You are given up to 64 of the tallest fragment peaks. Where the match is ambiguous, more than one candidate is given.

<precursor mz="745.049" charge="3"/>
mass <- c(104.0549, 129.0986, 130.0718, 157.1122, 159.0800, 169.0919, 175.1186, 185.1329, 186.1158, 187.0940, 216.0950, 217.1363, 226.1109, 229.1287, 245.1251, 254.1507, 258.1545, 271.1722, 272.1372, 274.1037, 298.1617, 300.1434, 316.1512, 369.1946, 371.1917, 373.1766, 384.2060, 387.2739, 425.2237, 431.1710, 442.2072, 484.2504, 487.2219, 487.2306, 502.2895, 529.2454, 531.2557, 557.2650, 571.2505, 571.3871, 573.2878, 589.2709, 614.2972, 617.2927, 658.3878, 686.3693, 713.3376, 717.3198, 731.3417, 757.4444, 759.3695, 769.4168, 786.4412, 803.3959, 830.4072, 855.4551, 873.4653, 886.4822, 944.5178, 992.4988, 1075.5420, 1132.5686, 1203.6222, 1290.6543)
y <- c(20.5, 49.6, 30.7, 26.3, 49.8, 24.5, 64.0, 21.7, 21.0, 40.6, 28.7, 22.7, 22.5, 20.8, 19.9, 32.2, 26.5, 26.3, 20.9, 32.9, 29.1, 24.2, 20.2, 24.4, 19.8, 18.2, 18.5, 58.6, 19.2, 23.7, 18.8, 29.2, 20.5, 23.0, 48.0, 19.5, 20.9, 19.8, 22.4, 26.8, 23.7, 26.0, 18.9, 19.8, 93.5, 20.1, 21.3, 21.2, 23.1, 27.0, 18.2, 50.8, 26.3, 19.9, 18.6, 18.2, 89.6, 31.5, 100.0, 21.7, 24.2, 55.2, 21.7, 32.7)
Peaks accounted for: y1 +R 175.1186 | y3 +VI 387.2739 | y4 +D 502.2895 | y6 +GV 658.3878 | y7 +Q 786.4412 | y8 +S 873.4653 | y9 +A 944.5178 | y10 +M 1075.5420 | y11 +G 1132.5686 | y12 +A 1203.6222 | y13 +S 1290.6543 | b4 373.1766 | b6 +ML 617.2927 | b8 +AA 759.3695 | b9 +A 830.4072 | y2-NH3 271.1722 | y7-NH3 769.4168 | y8-H2O 855.4551 | internal-SGE 274.1037 | internal-GVDV 371.1917 | immonium M 104.0549
Potential peptides:
- VSGEMLAAALSAGMASQGVDVIR, confident
Bonds covered: 15 of 22; From protein: Phosphoglucosamine mutase (glmM, Q8NST4); Location: 55-77; Species: Corynebacterium glutamicum; Order not fixed by the main ion series: V1-E4, M5-L6, G18-V19, V21-I22

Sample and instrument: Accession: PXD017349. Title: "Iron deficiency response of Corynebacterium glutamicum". The sample was prepared from Corynebacterium glutamicum ATCC 13032. The sample: strain: ATCC 13032; genotype: wild type; material: cells; medium: glucose minimal medium; time: late exponential phase; treatment: regular iron; dose: 36 µM iron. The peptides result from digestion with trypsin. The data come from TripleTOF 6600.